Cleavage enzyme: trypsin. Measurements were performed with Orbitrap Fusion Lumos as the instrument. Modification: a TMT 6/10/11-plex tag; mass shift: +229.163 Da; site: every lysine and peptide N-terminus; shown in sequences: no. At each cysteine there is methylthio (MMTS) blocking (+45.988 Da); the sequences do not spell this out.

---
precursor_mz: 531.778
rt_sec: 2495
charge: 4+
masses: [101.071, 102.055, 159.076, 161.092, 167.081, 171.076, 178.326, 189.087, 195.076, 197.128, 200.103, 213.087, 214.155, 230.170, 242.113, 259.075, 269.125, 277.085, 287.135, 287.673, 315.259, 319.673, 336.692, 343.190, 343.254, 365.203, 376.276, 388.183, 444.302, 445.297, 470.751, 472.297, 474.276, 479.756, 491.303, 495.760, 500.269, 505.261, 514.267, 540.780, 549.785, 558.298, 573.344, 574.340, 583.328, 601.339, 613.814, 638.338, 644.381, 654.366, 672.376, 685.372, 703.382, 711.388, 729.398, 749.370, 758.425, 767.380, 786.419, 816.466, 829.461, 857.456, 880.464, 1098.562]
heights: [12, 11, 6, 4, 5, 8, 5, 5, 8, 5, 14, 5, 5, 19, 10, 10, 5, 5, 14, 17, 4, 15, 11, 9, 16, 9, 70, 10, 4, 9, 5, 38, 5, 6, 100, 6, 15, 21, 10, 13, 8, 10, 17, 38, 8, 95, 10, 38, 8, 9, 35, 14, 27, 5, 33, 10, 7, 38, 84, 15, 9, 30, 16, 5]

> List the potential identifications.
LEEAGGATSAQIEM[+15.9949]N[+0.9840]K (99%)

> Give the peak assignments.
101.071 [immonium Q]; 102.055 [immonium E]; 159.076 [internal SA]; 161.092 [internal TS-CO]; 171.076 [internal TS-H2O]; 189.087 [internal TS]; 200.103 [internal AQ]; 230.170 [intact tag]; 259.075 [internal EM[+15.9949]-H2O]; 269.125 [internal SAQ-H2O]; 277.085 [internal EM[+15.9949]]; 287.135 [internal SAQ]; 287.673 [y3-CH4SO²⁺]; 315.259 [a1]; 319.673 [y3²⁺]; 343.254 [b1]; 376.276 [y1]; 388.183 [internal TSAQ]; 444.302 [a2]; 472.297 [b2]; 474.276 [y2-NH3]; 491.303 [y2]; 495.760 [y6-H2O²⁺]; 573.344 [a3]; 574.340 [y3-CH4SO]; 583.328 [b3-H2O]; 601.339 [b3]; 638.338 [y3]; 644.381 [a4]; 654.366 [b4-H2O]; 672.376 [b4]; 703.382 [y4-CH4SO]; 711.388 [b5-H2O]; 729.398 [b5]; 749.370 [y4-H2O]; 758.425 [a6]; 767.380 [y4]; 786.419 [b6]; 816.466 [y5-CH4SO]; 829.461 [a7]; 857.456 [b7]; 880.464 [y5]; 1098.562 [b10-H2O]

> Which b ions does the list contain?
b1, b2, b3, b4, b5, b6 and b7.

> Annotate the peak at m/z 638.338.
That's y3 at m/z 638.338, in other words the last 3 residues (MNK), charge 1+.